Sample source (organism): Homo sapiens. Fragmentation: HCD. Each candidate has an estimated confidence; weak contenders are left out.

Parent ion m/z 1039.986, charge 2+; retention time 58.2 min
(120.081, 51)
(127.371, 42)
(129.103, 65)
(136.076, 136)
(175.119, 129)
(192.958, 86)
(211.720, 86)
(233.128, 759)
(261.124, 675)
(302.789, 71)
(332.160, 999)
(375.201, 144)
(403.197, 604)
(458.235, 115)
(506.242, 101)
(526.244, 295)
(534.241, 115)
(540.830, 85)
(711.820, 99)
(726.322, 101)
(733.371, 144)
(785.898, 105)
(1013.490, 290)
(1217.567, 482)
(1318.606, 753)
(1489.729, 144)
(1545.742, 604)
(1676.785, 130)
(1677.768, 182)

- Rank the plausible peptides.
  PYAAMGGLTGFSSLAEGYMR
Posterior probability: 0.99

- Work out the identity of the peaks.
  120.081 -> Imm-F, 136.076 -> Imm-Y, 175.119 -> y1, 233.128 -> a2, 261.124 -> b2, 332.160 -> b3, 375.201 -> a4, 403.197 -> b4, 506.242 -> a5, 526.244 -> y4, 534.241 -> b5, 726.322 -> y6, 1013.490 -> y9, 1217.567 -> y11, 1318.606 -> y12, 1545.742 -> y15, 1676.785 -> y16

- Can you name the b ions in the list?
  b2, b3, b4 and b5.